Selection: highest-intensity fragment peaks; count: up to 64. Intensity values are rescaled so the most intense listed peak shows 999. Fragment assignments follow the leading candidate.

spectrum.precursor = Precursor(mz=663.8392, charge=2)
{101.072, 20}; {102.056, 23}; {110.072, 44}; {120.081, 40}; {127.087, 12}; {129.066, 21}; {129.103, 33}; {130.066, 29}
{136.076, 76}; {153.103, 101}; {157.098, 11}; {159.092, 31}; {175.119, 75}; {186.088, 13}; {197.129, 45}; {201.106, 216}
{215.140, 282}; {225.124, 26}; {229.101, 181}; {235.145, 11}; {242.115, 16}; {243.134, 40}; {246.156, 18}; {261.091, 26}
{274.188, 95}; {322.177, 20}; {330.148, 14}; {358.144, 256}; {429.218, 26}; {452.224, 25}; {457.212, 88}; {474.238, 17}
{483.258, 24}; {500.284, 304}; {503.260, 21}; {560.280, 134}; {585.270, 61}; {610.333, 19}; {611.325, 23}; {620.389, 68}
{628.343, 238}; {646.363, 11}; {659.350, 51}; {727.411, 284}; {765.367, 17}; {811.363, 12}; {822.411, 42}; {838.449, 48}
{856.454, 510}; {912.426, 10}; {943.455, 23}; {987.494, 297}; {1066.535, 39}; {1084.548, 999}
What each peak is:
mz,ion
175.119,y1
274.188,y2
500.284,y4
628.343,y5
727.411,y6
856.454,y7
987.494,y8
1084.548,y9
243.134,b2
483.258,y4-NH3
610.333,y5-H2O
838.449,y7-H2O
1066.535,y9-H2O
225.124,b2-H2O
322.177,b3-H2O
102.056,a1
215.140,a2
201.106,internal PM-CO
229.101,internal PM
261.091,internal ME
358.144,internal PME
457.212,internal PMEV
585.270,internal PMEVQ
101.072,immonium Q
Best hit: EIPMEVQPEVR
Assignment confidence: 99%
Formula: C57H95N15O19S | Calculated mass: 1325.6649 Da | Mass error: -0.8 ppm | Matched intensity: 81% | Bond coverage: 8 of 10 | Protein: Autonomous glycyl radical cofactor (grcA, A0A7H8UED2) | Species: Enterobacter cloacae | Observed mass: 1325.664 Da

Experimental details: Sample from Enterobacter cloacae. Sample details: strain: ATCC 23355; material: cell lysate; extract: streptavidin enrichment of click-labelled proteins. Proteolytic enzyme: trypsin. The instrument used was Q Exactive Plus. Fragments with a clear isotope pattern were recalculated as singly charged ions.